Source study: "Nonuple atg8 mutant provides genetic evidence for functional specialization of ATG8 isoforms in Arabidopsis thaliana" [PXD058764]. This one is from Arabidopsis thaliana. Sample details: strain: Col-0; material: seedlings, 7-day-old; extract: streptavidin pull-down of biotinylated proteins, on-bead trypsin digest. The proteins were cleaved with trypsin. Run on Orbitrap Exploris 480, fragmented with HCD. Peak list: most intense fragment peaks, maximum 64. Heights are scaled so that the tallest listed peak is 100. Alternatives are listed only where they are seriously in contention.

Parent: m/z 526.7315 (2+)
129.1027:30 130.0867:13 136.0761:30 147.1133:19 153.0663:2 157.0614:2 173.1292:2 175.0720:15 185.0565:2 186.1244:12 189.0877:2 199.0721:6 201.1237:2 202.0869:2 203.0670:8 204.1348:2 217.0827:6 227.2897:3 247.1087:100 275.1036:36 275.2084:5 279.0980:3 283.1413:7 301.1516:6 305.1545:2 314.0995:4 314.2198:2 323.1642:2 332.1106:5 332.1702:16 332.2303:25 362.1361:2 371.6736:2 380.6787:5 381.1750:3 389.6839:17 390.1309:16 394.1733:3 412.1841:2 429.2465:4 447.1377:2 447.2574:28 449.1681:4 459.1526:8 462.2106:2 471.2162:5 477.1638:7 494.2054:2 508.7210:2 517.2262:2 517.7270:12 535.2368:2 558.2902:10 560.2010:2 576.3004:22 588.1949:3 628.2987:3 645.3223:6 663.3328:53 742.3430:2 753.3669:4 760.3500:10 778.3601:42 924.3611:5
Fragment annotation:
147.1133	y(1)
275.2084	y(2)
332.2303	y(3)
447.2574	y(4)
576.3004	y(5)
663.3328	y(6)
332.1702	y(6) 2+
778.3601	y(7)
389.6839	y(7) 2+
471.2162	y(8) 2+
275.1036	b(2)
390.1309	b(3)
477.1638	b(4)
129.1027	y(1)-H2O
130.0867	y(1)-NH3
314.2198	y(3)-H2O
429.2465	y(4)-H2O
558.2902	y(5)-H2O
645.3223	y(6)-H2O
323.1642	y(6)-H2O 2+
760.3500	y(7)-H2O
380.6787	y(7)-H2O 2+
381.1750	y(7)-NH3 2+
462.2106	y(8)-H2O 2+
459.1526	b(4)-H2O
588.1949	b(5)-H2O
247.1087	a(2)
362.1361	a(3)
449.1681	a(4)
517.7270	p-H2O 2+
175.0720	int(DS-CO)
185.0565	int(DS-H2O)
186.1244	int(GK)
189.0877	int(SE-CO)
199.0721	int(SE-H2O)
203.0670	int(DS)
217.0827	int(SE)
279.0980	int(YD)
301.1516	int(DGK)
314.0995	int(DSE-H2O)
332.1106	int(DSE)
447.1377	int(DSED)
136.0761	immonium Y
Interpretation: [-17.0265]-QYDSEDGKK
Est. probability: 99%
Modifications: cyclisation to pyroglutamate on the N-terminus; Chemical formula: C44H65N11O19; Calculated mass: 1051.4458 Da; Precursor mass error: +2.5 ppm; Matched intensity: 92%; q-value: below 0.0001; Observed mass: 1051.448 Da; Residues the ladder does not order: none